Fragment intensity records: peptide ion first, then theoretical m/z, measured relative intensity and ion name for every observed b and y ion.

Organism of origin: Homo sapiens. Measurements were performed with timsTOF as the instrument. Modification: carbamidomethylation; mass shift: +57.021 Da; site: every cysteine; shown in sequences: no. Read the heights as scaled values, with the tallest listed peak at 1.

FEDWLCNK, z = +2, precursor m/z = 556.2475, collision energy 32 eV
421.186 1.000 [y3]
835.377 0.789 [y6]
720.350 0.600 [y5]
534.270 0.438 [y4]
277.118 0.297 [b2]
691.309 0.286 [b5]
392.145 0.200 [b3]
578.225 0.157 [b4]
964.419 0.076 [y7]

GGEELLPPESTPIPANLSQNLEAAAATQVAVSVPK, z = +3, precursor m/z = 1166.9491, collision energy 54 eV
599.304 1.000 [b6]
244.093 0.754 [b3]
571.332 0.656 [y12++]
486.219 0.631 [b5]
699.440 0.598 [y7]
999.583 0.558 [y10]
1009.484 0.558 [b10]
1450.772 0.524 [y29++]
600.372 0.451 [y6]
827.499 0.443 [y8]
1070.620 0.443 [y11]
928.546 0.410 [y9]
1110.531 0.410 [b11]
1212.695 0.369 [y13]
529.334 0.336 [y5]
373.135 0.287 [b4]
922.452 0.262 [b9]
1320.668 0.082 [b13]

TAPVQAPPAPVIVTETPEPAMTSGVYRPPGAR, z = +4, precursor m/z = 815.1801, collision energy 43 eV
1058.528 1.000 [y20++]
530.288 0.899 [y10++]
497.272 0.828 [b5]
794.899 0.808 [y15++]
915.516 0.788 [y8]
958.470 0.748 [y18++]
833.452 0.717 [b9]
369.213 0.667 [b4]
580.812 0.657 [y11++]
497.283 0.596 [y5]
816.448 0.586 [y7]
893.949 0.556 [y17++]
1008.994 0.535 [y19++]
730.377 0.525 [y14++]
843.425 0.525 [y16++]
653.384 0.434 [y6]
762.414 0.424 [b8]
568.309 0.283 [b6]
1029.573 0.121 [b11]

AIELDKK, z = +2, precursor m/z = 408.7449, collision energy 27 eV
632.361 1.000 [y5]
503.319 0.395 [y4]
390.235 0.393 [y3]
275.208 0.298 [y2]
542.282 0.199 [b5]
745.445 0.164 [y6]
314.171 0.140 [b3]

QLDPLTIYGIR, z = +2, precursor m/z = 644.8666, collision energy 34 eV
345.224 1.000 [y3]
722.420 0.714 [y6]
454.230 0.667 [b4]
932.556 0.595 [y8]
1047.583 0.476 [y9]

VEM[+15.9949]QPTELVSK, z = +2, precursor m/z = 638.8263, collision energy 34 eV
773.440 1.000 [y7]
446.297 0.779 [y4]
234.145 0.736 [y2]
376.154 0.421 [b3]
333.213 0.379 [y3]
1043.508 0.357 [b9]
676.388 0.336 [y6]
944.439 0.293 [b8]
702.313 0.279 [b6]
901.499 0.214 [y8]
1048.534 0.200 [y9]
504.212 0.171 [b4]
575.340 0.150 [y5]

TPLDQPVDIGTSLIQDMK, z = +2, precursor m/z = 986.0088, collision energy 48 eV
652.330 1.000 [b6]
555.277 0.990 [b5]
427.219 0.786 [b4]
393.180 0.755 [y3]
751.398 0.725 [b7]
979.509 0.684 [b9]
1105.592 0.643 [y10]
521.239 0.612 [y4]
634.323 0.612 [y5]
935.487 0.612 [y8]
312.192 0.602 [b3]
866.425 0.592 [b8]
992.508 0.541 [y9]
1416.740 0.490 [y13]

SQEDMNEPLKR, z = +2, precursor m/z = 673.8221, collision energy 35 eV
345.140 1.000 [b3]
460.167 0.701 [b4]
416.298 0.529 [y3]
1002.504 0.427 [y8]
513.351 0.414 [y4]
756.436 0.395 [y6]
642.393 0.376 [y5]
1131.546 0.306 [y9]
834.293 0.299 [b7]
887.477 0.280 [y7]

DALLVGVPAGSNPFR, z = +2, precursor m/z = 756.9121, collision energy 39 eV
1001.516 1.000 [y10]
569.329 0.694 [b6]
1100.585 0.664 [y11]
413.239 0.627 [b4]
845.426 0.560 [y8]
300.155 0.537 [b3]
944.495 0.455 [y9]
668.398 0.448 [b7]
1213.669 0.396 [y12]
512.308 0.373 [b5]
748.374 0.358 [y7]
677.337 0.343 [y6]
533.283 0.306 [y4]

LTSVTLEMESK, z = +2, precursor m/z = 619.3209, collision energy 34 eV
1023.503 1.000 [y9]
494.228 0.945 [y4]
875.454 0.835 [b8]
363.187 0.571 [y3]
623.271 0.461 [y5]
736.355 0.417 [y6]
837.402 0.308 [y7]
936.471 0.308 [y8]
1124.550 0.308 [y10]

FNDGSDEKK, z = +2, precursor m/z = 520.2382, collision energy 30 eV
778.358 1.000 [y7]
663.331 0.617 [y6]
377.146 0.520 [b3]
404.250 0.354 [y3]
275.208 0.301 [y2]
262.119 0.257 [b2]
521.199 0.257 [b5]
892.401 0.248 [y8]
434.167 0.141 [b4]
636.226 0.097 [b6]
606.309 0.049 [y5]